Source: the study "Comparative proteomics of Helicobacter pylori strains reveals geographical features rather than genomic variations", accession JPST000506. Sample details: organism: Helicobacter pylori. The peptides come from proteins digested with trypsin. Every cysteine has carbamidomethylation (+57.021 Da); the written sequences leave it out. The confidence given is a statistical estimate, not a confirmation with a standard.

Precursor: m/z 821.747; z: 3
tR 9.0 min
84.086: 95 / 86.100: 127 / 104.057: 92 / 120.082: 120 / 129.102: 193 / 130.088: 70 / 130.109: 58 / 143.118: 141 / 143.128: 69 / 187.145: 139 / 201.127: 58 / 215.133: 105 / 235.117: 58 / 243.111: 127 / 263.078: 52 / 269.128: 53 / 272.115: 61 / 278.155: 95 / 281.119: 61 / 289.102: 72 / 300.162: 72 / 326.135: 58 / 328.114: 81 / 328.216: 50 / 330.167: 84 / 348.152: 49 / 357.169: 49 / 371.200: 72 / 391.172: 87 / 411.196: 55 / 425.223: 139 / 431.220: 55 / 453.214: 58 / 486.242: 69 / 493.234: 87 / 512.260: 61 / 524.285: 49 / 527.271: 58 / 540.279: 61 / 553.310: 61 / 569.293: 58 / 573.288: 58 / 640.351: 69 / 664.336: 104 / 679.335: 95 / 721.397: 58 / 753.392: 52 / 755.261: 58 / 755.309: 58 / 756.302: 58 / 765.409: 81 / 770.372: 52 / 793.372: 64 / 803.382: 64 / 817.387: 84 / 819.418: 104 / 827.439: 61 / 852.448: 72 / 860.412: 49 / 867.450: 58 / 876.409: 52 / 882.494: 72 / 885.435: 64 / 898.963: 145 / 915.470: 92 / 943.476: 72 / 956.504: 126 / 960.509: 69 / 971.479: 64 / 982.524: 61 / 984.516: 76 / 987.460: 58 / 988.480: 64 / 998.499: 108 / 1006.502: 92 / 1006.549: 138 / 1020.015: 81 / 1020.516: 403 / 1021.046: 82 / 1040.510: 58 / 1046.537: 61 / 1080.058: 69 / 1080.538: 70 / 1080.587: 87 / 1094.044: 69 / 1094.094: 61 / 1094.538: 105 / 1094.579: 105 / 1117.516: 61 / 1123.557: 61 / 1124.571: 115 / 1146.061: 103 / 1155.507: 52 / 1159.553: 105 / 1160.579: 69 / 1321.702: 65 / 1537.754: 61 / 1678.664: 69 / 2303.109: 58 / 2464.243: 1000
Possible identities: {"TIDLLRDELNQAREEIEFMK": 0.70, "TIDILRDELNQAREEIEFMK": 0.20}
Measured neutral mass: 2462.219 Da
Assigned peaks (first sequence): 129.102 -> y1-H2O, 898.963 -> b15(2+), 187.145 -> a2, 425.223 -> y3, 956.504 -> b8, 120.082 -> F immonium, 278.155 -> y2, 330.167 -> b3, 1020.015 -> b17(2+), 130.088 -> y1-NH3, 876.409 -> y14(2+)